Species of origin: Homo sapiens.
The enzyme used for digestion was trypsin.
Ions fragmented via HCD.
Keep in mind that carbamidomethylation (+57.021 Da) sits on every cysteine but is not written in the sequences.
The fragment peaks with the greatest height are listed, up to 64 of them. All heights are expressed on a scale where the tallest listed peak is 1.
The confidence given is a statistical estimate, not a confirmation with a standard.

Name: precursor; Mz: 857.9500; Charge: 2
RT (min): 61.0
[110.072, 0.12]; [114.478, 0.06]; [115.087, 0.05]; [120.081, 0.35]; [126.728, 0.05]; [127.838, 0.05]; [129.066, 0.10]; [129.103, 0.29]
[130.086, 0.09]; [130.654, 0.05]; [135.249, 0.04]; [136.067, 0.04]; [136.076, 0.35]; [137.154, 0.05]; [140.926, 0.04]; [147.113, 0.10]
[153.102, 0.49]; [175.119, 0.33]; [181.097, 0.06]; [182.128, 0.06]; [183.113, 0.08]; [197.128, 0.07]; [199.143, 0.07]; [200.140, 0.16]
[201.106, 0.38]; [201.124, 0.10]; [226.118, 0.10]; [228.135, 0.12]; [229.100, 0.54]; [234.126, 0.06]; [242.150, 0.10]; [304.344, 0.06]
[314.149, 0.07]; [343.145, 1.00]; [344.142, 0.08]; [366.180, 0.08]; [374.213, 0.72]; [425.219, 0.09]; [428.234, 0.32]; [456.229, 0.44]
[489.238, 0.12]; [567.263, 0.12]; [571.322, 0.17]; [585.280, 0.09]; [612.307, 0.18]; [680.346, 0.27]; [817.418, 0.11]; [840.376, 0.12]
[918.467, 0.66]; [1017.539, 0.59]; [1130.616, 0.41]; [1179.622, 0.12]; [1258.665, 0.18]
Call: PMNIQLVTSQIDAQR at M+1, 90%
Mods: none
Monoisotopic mass: 1712.8880 Da
Intensity explained: 64%
Backbone bonds with an ion: 10 of 14
From protein: THO complex subunit 4 (ALYREF, Q86V81)
Residues: 175-189
Measured neutral mass: 1713.885 Da (M+1 peak)
What each peak is: {"175.12": "y1", "374.21": "y3", "489.24": "y4", "817.42": "y7", "918.47": "y8", "1017.54": "y9", "1130.62": "y10", "1258.67": "y11", "229.10": "b2", "343.15": "b3", "456.23": "b4", "567.26": "b5-NH3", "680.35": "b6-NH3", "201.11": "a2", "428.23": "a4", "183.11": "internal VT-H2O", "200.14": "internal NI-CO", "201.12": "internal VT", "228.14": "internal NI", "242.15": "internal IQ"}